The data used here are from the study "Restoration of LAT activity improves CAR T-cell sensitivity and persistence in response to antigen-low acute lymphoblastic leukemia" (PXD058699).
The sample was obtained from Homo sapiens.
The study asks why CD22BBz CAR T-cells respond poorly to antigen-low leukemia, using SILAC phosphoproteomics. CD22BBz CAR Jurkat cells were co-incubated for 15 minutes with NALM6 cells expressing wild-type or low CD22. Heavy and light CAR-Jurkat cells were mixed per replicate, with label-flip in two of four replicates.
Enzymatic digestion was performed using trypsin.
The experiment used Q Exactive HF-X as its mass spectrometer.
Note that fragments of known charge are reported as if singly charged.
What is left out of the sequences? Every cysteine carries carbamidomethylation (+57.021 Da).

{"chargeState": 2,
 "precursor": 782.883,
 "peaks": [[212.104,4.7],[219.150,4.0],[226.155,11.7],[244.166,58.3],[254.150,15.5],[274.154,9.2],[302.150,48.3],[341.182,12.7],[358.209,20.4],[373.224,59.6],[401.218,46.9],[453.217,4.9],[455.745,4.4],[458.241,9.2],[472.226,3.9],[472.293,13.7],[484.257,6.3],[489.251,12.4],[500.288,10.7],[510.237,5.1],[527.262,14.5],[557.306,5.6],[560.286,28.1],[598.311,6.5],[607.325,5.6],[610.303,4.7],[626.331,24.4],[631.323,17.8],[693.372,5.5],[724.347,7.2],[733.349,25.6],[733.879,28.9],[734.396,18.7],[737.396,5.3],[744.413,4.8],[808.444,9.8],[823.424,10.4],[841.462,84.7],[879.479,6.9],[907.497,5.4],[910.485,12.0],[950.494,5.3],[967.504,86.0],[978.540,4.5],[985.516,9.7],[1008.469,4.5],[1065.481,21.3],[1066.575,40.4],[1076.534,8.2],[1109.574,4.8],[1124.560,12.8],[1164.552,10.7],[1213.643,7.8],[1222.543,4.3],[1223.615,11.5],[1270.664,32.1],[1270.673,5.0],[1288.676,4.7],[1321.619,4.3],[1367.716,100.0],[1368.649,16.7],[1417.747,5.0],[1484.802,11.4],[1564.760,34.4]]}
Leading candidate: VPGFVGS[+79.9663]PLAAMNPK (99%)
Modifications: phosphorylation on S7; Formula: C68H110N17O21PS; Species: Homo sapiens
Annotated peaks: 1367.716 y14-H3PO4; 967.504 y10-H3PO4; 841.462 y8; 373.224 a4; 244.166 y2; 302.150 int PGF; 401.218 b4; 1066.575 y11-H3PO4; 1564.760 prec; 1270.664 y13-H3PO4; 560.286 y5; 733.349 y14^2; 626.331 b7-H3PO4; 1065.481 y10; 358.209 y3; 631.323 y6; 1368.649 y13; 254.150 b3; 472.293 a5; 341.182 y3-NH3; 489.251 y4; 910.485 y9-H3PO4; 226.155 a3; 1223.615 b13-H3PO4; 1164.552 y11; 500.288 b5; 458.241 int PGFVG; 1213.643 y12-H3PO4; 724.347 y14-H2O^2; 484.257 y10-H3PO4^2; 557.306 b6; 607.325 y12-H3PO4^2; 907.497 b10-H3PO4; 1109.574 b12-H3PO4; 744.413 y7; 212.104 int NP; 978.540 b11-H3PO4; 1008.469 y9; 455.745 y9-H3PO4^2; 1321.619 b13; 472.226 y4-NH3